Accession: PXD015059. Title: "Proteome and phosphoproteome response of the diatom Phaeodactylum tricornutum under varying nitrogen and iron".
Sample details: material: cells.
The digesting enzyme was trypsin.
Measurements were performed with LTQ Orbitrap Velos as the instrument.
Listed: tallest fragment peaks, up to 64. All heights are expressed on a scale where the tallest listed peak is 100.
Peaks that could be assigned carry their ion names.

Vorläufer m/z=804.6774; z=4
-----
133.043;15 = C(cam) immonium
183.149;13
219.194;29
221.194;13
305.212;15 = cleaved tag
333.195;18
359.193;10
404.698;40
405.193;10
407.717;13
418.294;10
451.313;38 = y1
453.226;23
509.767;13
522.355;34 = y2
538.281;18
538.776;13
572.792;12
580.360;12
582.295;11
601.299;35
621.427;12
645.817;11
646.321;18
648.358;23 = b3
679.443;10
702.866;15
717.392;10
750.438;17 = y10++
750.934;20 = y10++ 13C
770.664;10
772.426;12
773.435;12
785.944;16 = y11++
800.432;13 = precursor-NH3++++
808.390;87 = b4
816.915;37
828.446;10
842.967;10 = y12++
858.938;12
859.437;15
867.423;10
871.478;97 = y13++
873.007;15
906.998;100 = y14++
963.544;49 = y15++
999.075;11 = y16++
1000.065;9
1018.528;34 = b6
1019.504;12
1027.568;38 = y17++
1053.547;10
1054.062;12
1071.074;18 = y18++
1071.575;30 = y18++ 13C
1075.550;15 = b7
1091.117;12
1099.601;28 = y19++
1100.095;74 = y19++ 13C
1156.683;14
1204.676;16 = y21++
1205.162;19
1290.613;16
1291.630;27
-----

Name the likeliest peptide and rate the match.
{"(itraq8)-TNQC(cam)PLGSGALAGNAFGIDREFLAK(itraq8)": 0.99}

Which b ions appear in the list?
b3, b4, b6 and b7.

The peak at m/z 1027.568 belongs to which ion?
Identity of m/z 1027.568: y17++ - the last 17 residues (GALAGNAFGIDREFLAK), charge 2+.